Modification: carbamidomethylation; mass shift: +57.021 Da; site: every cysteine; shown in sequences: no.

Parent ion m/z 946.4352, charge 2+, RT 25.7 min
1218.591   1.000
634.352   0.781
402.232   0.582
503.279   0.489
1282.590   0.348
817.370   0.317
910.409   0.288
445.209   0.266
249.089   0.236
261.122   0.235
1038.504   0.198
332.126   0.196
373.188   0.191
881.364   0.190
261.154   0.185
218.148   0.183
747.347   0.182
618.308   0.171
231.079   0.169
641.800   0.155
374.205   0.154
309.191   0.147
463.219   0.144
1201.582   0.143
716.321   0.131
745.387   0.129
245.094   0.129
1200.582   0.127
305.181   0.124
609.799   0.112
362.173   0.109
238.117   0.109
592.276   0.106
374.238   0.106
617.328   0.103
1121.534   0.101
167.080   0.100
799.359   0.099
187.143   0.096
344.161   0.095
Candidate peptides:
- LTM[+15.9949]TFPM[+15.9949]KYEDTPSAK (99%)
Modifications: oxidation on M3 and oxidation on M7; Molecular formula: C83H130N18O28S2; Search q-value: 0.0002; Protein: Candidate beta-glucosidase Glycoside hydrolase family 3 (Fjoh_3392, A5FEF5); Measured neutral mass: 1890.856 Da; Order not fixed by the main ion series: L1-M3, P6-M7, A15-K16
Peak annotations: a2 (187.143) | y2 (218.148) | int TM[+15.9949]-H2O (231.079) | int PM[+15.9949] (245.094) | int TM[+15.9949] (249.089) | y3 (305.181) | b3-H2O (344.161) | b3 (362.173) | int PM[+15.9949]K (373.188) | y4 (402.232) | b4-H2O (445.209) | b4 (463.219) | y5 (503.279) | b5-H2O (592.276) | y11-CH4SO^2 (609.799) | y6 (618.308) | y11^2 (641.800) | y7 (747.347) | y8 (910.409) | y9 (1038.504) | y10-CH4SO (1121.534) | y11-CH4SO (1218.591) | y11 (1282.590)

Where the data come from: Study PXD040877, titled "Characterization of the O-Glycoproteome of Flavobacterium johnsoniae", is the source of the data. Species: Flavobacterium johnsoniae UW101. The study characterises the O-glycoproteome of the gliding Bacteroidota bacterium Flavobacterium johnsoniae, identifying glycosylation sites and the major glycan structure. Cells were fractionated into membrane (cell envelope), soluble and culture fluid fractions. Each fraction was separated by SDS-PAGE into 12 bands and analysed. Sample details: strain: UW101; material: soluble fraction; extract: SDS-PAGE gel bands, trypsin digest. The digesting enzyme was trypsin. Source instrument: Orbitrap Fusion Lumos.